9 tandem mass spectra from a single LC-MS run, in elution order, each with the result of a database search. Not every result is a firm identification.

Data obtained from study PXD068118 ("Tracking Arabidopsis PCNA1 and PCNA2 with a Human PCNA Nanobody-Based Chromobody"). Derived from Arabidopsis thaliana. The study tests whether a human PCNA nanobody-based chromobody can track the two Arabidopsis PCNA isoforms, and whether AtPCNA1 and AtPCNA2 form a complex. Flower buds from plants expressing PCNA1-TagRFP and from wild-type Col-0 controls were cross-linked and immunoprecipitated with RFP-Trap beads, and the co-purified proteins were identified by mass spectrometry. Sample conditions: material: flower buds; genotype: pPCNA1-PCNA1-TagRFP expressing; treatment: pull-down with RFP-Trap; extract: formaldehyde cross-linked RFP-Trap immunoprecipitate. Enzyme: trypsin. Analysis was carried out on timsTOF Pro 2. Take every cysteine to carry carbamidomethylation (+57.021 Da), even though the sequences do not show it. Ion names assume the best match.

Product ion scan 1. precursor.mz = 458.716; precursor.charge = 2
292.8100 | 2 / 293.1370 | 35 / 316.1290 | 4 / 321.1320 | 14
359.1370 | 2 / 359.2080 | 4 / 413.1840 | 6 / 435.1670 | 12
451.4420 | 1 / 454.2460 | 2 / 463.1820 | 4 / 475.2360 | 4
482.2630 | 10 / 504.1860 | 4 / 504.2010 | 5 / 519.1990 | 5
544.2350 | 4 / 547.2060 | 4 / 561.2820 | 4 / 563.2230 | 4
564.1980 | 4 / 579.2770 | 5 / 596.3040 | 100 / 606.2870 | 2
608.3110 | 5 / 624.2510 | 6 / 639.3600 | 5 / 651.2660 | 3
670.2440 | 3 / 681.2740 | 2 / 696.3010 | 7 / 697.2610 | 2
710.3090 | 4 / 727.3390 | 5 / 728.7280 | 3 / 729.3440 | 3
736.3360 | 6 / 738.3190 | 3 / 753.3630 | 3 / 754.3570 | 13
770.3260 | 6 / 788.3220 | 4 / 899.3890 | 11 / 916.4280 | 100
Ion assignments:
y4	482.2630
y5 +N	596.3040
y6 +M	727.3390
b2 +(+26.02)-YM	321.1320
b3 +N	435.1670
b6 +SFT	770.3260
y5-NH3	579.2770
y6-NH3	710.3090
b4-H2O	504.1860
b5-H2O	651.2660
a2	293.1370
prec	916.4280
Sequences that fit:
1. (+26.02)-YMNSFTK (0.75)
2. none of these (0.25)

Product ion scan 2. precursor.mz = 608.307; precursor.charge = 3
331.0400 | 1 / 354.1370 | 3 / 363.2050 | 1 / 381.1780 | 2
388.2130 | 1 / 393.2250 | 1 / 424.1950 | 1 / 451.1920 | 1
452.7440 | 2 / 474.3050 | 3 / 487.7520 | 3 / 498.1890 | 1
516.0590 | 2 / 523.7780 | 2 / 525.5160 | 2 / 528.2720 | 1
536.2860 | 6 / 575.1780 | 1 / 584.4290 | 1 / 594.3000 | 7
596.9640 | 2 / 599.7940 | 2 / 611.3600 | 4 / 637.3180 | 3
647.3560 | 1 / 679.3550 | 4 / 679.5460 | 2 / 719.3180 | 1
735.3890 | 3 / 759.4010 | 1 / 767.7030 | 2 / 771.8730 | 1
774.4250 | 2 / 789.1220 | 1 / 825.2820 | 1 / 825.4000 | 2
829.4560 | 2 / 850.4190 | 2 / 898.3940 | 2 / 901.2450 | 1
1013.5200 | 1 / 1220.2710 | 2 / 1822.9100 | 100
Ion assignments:
y4	474.3050
y5 +H	611.3600
y6 +Y	774.4250
y8++ +AE	487.7520
y13++	735.3890
b3 +SEH	354.1370
b6 +LGI	637.3180
prec	1822.9100
Sequences that fit:
1. SEHLGIPDAEYHSIVR (0.90)

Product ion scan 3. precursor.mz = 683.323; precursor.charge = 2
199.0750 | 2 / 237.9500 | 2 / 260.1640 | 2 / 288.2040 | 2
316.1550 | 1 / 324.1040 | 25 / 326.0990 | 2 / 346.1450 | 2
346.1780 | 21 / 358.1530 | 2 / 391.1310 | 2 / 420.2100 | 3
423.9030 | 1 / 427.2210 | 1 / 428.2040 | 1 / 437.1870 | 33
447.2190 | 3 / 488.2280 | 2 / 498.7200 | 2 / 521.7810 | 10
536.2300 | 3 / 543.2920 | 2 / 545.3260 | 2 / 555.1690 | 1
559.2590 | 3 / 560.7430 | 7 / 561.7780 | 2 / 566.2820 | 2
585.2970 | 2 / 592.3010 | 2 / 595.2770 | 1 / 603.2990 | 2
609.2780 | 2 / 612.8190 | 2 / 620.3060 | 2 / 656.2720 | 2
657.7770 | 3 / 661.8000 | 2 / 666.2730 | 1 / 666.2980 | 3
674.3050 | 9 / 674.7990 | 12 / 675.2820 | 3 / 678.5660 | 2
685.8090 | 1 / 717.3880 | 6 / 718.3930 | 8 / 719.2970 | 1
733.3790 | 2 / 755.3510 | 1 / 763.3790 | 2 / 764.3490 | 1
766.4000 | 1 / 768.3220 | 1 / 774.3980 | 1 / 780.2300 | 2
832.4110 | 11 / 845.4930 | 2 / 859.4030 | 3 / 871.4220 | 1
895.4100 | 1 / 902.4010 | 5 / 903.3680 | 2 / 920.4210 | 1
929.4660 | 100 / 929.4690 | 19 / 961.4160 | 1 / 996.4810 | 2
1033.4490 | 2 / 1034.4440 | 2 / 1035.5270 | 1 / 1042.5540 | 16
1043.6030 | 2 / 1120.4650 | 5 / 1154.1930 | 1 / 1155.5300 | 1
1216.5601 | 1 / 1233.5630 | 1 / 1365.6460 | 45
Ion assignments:
y2 +IR	288.2040
y7	717.3880
y8 +N(+0.98)	832.4110
y9 +P	929.4690
y10 +L	1042.5540
y10++	521.7810
b2 +YC	324.1040
b3 +L	437.1870
prec	1365.6460
Sequences that fit:
1. YCLPN(+0.98)GDSGIIR (0.55)
2. none of these (0.45)

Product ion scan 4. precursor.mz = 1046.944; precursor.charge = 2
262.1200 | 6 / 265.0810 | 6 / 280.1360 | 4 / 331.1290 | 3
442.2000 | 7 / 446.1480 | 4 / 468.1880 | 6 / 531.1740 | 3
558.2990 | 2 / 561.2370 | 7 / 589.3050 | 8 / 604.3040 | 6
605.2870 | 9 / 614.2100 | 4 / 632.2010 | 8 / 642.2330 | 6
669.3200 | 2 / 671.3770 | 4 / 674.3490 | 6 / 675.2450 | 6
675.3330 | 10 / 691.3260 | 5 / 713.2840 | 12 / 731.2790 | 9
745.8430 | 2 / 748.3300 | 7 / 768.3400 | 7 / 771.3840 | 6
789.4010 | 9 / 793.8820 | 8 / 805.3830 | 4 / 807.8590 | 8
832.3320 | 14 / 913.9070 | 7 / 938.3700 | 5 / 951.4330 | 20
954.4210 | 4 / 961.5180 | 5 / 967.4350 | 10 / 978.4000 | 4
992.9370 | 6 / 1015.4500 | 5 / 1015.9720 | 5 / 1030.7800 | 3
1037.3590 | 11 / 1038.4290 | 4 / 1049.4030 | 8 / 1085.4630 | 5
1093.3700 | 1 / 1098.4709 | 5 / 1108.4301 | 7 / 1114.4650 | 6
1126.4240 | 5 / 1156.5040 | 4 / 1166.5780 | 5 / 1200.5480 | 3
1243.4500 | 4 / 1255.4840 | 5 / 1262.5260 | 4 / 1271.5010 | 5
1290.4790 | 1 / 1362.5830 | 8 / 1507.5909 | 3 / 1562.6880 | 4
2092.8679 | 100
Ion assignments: nothing assigned
Sequences that fit: no peptide assigned

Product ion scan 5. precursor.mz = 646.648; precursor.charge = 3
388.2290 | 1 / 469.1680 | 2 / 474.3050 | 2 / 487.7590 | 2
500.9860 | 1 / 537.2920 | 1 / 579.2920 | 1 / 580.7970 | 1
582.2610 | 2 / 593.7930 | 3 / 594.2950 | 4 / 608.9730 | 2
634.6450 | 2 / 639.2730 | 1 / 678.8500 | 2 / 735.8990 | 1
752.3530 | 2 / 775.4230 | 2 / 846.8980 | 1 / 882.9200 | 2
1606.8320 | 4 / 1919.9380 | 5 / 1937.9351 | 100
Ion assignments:
y4	474.3050
y8++	487.7590
y10++ +PD	593.7930
y12++ +GI	678.8500
y14 +HL	1606.8320
b4	469.1680
b5 +L	582.2610
b6 +G	639.2730
b7 +I	752.3530
prec	1937.9351
y10++ 13C	594.2950
Sequences that fit:
1. DSEHLGIPDAEYHSIVR (0.90)

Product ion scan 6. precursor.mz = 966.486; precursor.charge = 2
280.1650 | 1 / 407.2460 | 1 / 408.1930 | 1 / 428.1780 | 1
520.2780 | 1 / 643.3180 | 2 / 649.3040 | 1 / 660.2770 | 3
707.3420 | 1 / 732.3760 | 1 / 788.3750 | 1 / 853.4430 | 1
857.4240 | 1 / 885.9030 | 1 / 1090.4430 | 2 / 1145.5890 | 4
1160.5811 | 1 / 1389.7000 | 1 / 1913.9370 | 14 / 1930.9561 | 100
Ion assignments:
y4	520.2780
b6	660.2770
b7 +K	788.3750
b4-H2O	428.1780
Sequences that fit:
1. QN(+0.98)TTVDKPEDAIVIEMK (0.45)
2. Q(+0.98)NTTVDKPEDAIVIEMK (0.15)
3. none of these (0.40)
Positional isomers that this scan does not fully resolve.

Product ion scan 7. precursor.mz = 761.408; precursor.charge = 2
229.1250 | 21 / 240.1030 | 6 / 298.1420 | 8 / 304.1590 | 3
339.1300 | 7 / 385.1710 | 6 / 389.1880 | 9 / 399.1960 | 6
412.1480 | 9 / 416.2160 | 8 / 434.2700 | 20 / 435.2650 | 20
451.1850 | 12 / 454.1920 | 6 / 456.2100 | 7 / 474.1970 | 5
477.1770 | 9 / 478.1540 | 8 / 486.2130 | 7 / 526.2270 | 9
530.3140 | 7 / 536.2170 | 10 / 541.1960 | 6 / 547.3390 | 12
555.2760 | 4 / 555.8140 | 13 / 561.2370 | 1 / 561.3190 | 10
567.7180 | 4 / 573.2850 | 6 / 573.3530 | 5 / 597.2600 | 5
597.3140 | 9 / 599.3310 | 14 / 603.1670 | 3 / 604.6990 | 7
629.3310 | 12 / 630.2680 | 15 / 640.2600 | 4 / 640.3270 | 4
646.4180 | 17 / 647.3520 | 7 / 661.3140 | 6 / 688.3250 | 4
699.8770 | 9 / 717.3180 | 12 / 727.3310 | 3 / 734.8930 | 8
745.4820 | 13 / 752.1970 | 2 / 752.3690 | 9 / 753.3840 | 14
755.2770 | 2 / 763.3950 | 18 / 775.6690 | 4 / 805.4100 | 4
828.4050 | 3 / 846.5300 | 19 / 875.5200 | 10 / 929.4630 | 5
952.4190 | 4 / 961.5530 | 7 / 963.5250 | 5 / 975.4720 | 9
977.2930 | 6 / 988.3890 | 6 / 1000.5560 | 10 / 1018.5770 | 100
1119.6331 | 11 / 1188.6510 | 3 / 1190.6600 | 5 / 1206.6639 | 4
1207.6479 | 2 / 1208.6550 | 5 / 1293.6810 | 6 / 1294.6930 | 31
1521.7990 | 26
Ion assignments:
y5	547.3390
y6 +V	646.4180
y7 +V	745.4820
y8 +T	846.5300
y9 +D	961.5530
y10 +G	1018.5770
y11 +T	1119.6331
y12 +S	1206.6639
y13 +S	1293.6810
y13++	647.3520
b10	975.4720
y5-NH3	530.3140
y10-H2O	1000.5560
y12-H2O	1188.6510
b3-H2O	298.1420
b4-H2O	385.1710
b5-H2O	486.2130
prec	1521.7990
Sequences that fit:
1. DLSSTGDTVVISVTK (0.75)
2. none of these (0.25)

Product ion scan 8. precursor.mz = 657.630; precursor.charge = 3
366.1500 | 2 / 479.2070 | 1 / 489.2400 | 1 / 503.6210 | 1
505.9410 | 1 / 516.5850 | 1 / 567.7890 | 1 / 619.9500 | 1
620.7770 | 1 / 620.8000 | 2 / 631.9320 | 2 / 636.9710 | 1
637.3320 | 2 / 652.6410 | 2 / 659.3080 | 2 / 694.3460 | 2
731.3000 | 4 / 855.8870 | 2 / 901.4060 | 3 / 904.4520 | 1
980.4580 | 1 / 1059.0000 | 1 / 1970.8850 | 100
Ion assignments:
y6	731.3000
y6++	366.1500
y8 +GI	901.4060
y15++	855.8870
b4	489.2400
b8++	479.2070
b11++ +LGI	620.8000
prec	1970.8850
Sequences that fit:
1. LM(+15.99)DIDSEHLGIPDAEYH (0.90)

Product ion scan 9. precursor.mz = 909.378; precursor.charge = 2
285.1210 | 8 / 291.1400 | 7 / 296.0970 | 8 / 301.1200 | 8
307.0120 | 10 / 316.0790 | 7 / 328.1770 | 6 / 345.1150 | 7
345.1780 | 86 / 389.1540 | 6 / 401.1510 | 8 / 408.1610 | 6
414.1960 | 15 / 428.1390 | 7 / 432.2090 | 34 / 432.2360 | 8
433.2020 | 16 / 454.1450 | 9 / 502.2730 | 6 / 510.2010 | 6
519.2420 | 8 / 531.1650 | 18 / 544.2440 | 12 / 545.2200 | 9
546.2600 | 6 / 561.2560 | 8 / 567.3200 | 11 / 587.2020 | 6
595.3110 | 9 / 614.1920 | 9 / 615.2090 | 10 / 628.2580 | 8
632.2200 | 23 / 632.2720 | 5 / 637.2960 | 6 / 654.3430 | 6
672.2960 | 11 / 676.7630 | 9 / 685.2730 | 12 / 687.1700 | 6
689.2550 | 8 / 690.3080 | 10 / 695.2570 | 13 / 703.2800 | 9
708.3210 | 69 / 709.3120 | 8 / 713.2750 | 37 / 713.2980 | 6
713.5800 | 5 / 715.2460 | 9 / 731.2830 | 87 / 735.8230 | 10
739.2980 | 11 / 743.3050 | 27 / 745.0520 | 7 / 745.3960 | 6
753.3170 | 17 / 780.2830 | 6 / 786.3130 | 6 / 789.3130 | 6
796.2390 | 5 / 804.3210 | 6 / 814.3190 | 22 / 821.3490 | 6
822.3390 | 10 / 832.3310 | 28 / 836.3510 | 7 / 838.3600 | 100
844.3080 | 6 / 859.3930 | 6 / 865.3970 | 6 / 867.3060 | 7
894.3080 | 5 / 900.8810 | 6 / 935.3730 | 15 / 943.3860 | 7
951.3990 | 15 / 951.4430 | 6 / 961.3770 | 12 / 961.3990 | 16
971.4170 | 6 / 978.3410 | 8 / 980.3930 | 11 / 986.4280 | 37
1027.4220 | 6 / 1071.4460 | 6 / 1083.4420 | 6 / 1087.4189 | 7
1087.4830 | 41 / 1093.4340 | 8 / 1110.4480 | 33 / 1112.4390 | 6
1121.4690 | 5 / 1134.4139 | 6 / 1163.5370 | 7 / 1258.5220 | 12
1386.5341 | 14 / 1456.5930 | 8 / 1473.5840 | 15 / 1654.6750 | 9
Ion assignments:
y3 +PTQ	345.1780
y4 +S	432.2090
y5 +E	561.2560
y6 +F	708.3210
y8 +FM	986.4280
y9 +T	1087.4830
b6	531.1650
b7 +T	632.2200
b8 +V	731.2830
b9 +T	832.3310
b11 +FM	1110.4480
b13 +FE	1386.5341
b14 +S	1473.5840
y4-H2O	414.1960
y6-H2O	690.3080
y7-H2O	821.3490
y7-NH3	822.3390
b8-H2O	713.2750
b9-H2O	814.3190
b10-H2O	961.3990
prec-NH3++	900.8810
int MFE	408.1610
Sequences that fit:
1. ADDGGDTVTFMFESPTQ (0.99)